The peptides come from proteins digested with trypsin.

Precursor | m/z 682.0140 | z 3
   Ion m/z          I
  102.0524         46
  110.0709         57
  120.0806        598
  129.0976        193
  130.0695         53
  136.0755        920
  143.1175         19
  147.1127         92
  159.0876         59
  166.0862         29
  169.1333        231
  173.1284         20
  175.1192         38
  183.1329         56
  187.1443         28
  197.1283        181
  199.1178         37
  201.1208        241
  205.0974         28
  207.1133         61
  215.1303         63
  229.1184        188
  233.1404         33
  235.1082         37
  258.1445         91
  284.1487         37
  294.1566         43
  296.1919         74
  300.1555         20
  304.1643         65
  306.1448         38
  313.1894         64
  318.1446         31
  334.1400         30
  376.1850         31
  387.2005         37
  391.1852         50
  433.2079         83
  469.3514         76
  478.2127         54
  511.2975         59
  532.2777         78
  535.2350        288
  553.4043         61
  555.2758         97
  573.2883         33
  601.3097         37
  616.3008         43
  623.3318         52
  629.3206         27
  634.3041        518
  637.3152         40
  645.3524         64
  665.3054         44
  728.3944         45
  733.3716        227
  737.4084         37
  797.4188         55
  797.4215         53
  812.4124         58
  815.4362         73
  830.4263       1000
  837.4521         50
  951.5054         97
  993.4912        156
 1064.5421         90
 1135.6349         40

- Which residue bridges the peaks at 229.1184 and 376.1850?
  The peaks are 147.0666 apart, matching phenylalanine (F) with residue mass 147.0684.

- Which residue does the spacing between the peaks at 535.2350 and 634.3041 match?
  The residue mass of valine (V) is 99.0684, which matches the gap of 99.0691.

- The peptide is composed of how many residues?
  It has 19 residues.

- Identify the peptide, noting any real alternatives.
  VEFGVLTSFAYPVVGSDEK, very strong

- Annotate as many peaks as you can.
  120.0806: imm F
130.0695: y2-NH3^2
136.0755: imm Y
147.1127: y1
169.1333: internal PV-CO
197.1283: internal PV
201.1208: a2
205.0974: internal FG
207.1133: internal SF-CO
229.1184: b2
235.1082: internal SF
258.1445: y2-H2O
304.1643: internal FGV
306.1448: internal SFA
334.1400: internal EFG
376.1850: b3
391.1852: y3
433.2079: b4
478.2127: y4
532.2777: b5
535.2350: y5
555.2758: internal PVVGSD
616.3008: y6-H2O
634.3041: y6
645.3524: b6
728.3944: b7-H2O
733.3716: y7
797.4188: y15-H2O^2
812.4124: y8-H2O
815.4362: b8-H2O
830.4263: y8
993.4912: y9